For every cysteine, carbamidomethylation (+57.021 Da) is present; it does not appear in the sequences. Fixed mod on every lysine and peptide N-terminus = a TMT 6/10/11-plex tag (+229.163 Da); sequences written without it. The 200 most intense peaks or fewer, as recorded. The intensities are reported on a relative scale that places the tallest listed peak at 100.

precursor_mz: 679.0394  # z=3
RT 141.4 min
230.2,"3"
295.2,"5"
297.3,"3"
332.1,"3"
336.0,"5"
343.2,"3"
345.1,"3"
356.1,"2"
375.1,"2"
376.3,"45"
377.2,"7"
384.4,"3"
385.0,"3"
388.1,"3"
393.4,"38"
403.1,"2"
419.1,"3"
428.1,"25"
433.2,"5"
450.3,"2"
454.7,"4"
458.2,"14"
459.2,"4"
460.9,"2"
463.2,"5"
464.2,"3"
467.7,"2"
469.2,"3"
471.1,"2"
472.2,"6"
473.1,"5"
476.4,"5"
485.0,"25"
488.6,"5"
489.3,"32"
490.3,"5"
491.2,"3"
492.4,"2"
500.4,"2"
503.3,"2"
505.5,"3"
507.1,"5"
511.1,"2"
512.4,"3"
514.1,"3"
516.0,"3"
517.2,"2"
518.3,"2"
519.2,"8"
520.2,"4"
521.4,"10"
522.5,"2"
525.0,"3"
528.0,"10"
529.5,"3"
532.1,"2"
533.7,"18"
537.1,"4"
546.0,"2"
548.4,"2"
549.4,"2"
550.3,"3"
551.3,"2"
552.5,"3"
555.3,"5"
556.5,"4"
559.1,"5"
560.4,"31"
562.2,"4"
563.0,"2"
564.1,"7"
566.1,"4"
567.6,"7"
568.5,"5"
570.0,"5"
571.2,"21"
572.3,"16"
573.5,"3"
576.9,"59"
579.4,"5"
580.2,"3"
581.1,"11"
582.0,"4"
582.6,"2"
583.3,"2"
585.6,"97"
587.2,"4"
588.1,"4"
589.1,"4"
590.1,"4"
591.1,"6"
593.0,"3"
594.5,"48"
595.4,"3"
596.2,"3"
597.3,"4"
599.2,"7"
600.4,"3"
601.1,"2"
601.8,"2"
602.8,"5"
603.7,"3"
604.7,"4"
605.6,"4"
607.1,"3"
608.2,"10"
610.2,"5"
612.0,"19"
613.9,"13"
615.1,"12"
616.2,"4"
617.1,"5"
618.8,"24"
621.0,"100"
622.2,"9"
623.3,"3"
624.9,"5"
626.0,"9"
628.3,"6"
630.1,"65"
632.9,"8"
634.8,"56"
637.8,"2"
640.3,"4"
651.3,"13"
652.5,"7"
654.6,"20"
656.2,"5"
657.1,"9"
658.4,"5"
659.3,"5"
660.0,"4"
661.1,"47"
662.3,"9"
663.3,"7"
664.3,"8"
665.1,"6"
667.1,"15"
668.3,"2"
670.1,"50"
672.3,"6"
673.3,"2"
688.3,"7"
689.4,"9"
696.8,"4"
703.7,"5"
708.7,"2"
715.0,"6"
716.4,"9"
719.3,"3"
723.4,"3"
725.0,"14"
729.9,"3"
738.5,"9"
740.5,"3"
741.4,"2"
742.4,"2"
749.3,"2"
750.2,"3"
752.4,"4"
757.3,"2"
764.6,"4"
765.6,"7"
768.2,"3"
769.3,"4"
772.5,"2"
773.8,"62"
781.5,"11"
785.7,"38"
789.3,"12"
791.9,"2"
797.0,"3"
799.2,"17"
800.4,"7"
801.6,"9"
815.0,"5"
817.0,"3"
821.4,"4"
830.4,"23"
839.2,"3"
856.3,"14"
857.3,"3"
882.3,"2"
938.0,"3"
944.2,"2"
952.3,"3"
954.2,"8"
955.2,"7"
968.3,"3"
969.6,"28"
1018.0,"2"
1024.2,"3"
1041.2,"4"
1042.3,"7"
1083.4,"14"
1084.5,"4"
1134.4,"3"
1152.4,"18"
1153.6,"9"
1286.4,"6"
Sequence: DLPPFGINS[+79.9663]PQALK 99%
Theoretical neutral mass: 2034.0957 Da
Precursor error: +0.3 ppm
Bond coverage: 7 of 13
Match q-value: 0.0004
Source protein: Rap guanine nucleotide exchange factor 2 (Rapgef2, Q8CHG7)
Protein's organism: Mus musculus
Order not fixed by the main ion series: D1-L2, P3-F5, G6-I7, N8-S9, P10-Q11
Annotation: 376.3 y1, 489.3 y2, 560.4 y3, 785.7 y5, 393.4 y5^2+, 618.8 y9^2+, 789.3 y12^2+, 458.2 b2, 969.6 b7, 626.0 b9^2+, 738.5 b11^2+, 773.8 b12^2+, 830.4 b13^2+, 485.0 y7-H3PO4^2+, 576.9 b9-H3PO4^2+, 689.4 b11-H3PO4^2+, 725.0 b12-H3PO4^2+, 781.5 b5-H2O or b13-H3PO4^2+, 377.2 y1 13C, 459.2 b2 13C, 490.3 y2 13C

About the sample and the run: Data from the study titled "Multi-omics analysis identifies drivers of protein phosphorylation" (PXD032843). The sample comes from Mus musculus. The sample: strain: Collaborative Cross strains (mixed in multiplex); material: liver; treatment: fasted 6 hours; extract: Fe-NTA phosphopeptide enrichment; multiplexed samples: male and female mice of 58 Collaborative Cross strains plus pooled reference. The peptides come from proteins digested with trypsin. The experiment used CID for fragmentation. MS2 resolution: low (0.5 m/z tolerance).